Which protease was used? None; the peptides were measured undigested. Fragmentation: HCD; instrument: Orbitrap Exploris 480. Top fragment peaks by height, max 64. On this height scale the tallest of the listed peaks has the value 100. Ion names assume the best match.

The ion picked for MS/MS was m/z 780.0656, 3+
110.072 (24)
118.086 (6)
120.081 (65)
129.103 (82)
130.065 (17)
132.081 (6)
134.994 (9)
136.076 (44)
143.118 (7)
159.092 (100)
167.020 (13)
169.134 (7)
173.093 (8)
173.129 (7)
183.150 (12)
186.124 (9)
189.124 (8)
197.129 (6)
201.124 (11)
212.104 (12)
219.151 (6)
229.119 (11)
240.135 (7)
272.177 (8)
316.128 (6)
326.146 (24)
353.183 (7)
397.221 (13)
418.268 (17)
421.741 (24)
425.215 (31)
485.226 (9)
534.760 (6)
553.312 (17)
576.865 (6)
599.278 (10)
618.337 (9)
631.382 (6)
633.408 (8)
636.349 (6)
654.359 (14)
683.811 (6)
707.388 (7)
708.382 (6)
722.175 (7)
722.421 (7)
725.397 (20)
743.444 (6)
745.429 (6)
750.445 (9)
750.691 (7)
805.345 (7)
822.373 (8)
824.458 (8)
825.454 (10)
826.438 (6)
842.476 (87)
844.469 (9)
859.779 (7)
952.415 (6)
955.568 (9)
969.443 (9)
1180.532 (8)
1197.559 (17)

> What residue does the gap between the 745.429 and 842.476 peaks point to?
Measured gap 97.047 versus residue mass 97.053: a match to proline (P).

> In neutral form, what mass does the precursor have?
Neutral mass: 2337.175 Da; formula: (m/z − 1.00728) × 3.

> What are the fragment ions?
  118.09 y1
  120.08 imm F
  136.08 imm Y
  159.09 imm W
  173.09 internal TA
  189.12 y2
  201.12 y4-NH3²⁺
  212.10 internal PN
  229.12 internal VE
  316.13 internal EW
  326.15 internal PNN
  418.27 y4
  421.74 y8²⁺
  425.22 internal PNNV
  485.23 b8²⁺
  534.76 b9²⁺
  553.31 internal PNNVK
  599.28 b10²⁺
  631.38 y6
  654.36 internal PNNVKT
  683.81 b11-NH3²⁺
  745.43 y7
  805.35 b7-NH3
  822.37 b7
  824.46 y8-H2O
  825.45 y8-NH3
  842.48 y8
  952.42 b8-NH3
  955.57 y9
  969.44 b8
  1180.53 b10-NH3
  1197.56 b10

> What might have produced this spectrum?
#1 QNKNSSYFVEWIPNNVKTAV (confidence 99%)

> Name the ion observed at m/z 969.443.
The ion at m/z 969.443 is b8, corresponding to the first 8 residues (QNKNSSYF), charge 1+.

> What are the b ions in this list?
b7, b8, b9 and b10.

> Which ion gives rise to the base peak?
m/z 159.092 represents imm W, namely the immonium ion of tryptophan.